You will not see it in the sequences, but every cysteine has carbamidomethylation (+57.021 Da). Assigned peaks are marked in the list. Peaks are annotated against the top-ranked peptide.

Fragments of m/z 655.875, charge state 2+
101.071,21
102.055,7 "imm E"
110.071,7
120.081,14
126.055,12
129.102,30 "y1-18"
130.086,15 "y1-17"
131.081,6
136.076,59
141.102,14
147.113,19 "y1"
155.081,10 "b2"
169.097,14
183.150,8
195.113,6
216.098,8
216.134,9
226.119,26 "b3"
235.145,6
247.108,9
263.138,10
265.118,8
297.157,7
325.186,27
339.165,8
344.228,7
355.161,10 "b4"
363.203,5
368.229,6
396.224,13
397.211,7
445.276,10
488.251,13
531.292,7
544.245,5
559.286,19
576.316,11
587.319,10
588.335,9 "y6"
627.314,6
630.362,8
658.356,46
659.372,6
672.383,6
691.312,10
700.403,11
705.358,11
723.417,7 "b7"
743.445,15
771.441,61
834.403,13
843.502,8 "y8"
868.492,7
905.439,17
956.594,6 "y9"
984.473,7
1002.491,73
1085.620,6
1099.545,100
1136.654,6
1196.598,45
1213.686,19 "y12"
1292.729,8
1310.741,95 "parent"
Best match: PGAELVRPGTSVK
Reliability: good
Formula: C57H99N17O18; Calculated monoisotopic mass: 1309.7354 Da; Bond coverage: 7 of 12; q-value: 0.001; Protein match: Immunoglobulin heavy variable V1-59 (Ighv1-59, A0A0A6YXE0); Specificity: one end was not made by the enzyme

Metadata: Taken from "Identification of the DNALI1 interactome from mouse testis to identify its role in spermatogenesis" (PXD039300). The biological material was derived from Mus musculus. The protease used was trypsin. The software merged each recognised isotope cluster into one peak at charge 1.